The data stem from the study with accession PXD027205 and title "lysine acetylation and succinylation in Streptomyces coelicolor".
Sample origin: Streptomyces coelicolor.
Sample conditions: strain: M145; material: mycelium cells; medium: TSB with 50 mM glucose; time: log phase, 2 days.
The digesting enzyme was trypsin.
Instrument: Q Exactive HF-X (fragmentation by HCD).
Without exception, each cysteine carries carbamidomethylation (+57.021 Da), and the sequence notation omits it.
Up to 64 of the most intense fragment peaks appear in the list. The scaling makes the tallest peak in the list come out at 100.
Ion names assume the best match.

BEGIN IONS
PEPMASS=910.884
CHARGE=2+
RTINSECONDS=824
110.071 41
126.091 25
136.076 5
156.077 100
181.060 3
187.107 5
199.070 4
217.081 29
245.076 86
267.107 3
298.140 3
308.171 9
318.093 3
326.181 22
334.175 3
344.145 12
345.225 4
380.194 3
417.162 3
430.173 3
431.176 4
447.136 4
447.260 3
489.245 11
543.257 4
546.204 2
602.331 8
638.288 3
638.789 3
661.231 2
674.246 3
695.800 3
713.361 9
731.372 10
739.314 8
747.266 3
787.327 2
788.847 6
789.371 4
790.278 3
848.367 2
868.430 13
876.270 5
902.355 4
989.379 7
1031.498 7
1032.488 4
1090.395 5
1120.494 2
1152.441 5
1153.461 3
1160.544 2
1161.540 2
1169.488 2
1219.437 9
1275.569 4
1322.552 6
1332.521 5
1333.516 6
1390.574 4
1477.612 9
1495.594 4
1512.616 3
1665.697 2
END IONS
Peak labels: 156.08 [y1 +H], 326.18 [y2 +K(+42.01)], 489.25 [y3 +Y], 602.33 [y4 +L], 731.37 [y5 +E], 868.43 [y6 +H], 1031.50 [y7 +Y], 1160.54 [y8 +E], 1275.57 [y9 +D], 638.29 [y9++], 1390.57 [y10 +D], 695.80 [y10++], 1477.61 [y11 +S], 739.31 [y11++], 788.85 [y12++ +V], 245.08 [b2 +DE], 344.15 [b3 +V], 431.18 [b4 +S], 546.20 [b5 +D], 661.23 [b6 +D], 790.28 [b7 +E], 1090.40 [b9 +YH], 1219.44 [b10 +E], 1332.52 [b11 +L], 1495.59 [b12 +Y], 1665.70 [b13 +K(+42.01)], 308.17 [y2-H2O], 713.36 [y5-H2O], 217.08 [a2], 187.11 [internal-VS], 267.11 [internal-HE], 318.09 [internal-SDD], 334.18 [internal-YK(+42.01)], 380.19 [internal-HEL], 417.16 [internal-VSDD], 430.17 [internal-EYH], 447.14 [internal-SDDE], 447.26 [internal-LYK(+42.01)], 543.26 [internal-YHEL], 110.07 [immonium H], 126.09 [immonium K(ac)-NH3], 136.08 [immonium Y], 638.79 [y9++ isotope], 1161.54 [y8 isotope], 1333.52 [b11 isotope]
Sequence: DEVSDDEYHELYK(+42.01)H
Estimated probability: 0.99
PTMs: acetylation on K13; Monoisotopic mass: 1819.7537 Da; Intensity explained: 88%; Bonds covered: 12 of 13; Protein's organism: Streptomyces coelicolor; Measured neutral mass: 1819.753 Da; Order not shown by the fragments: D1-E2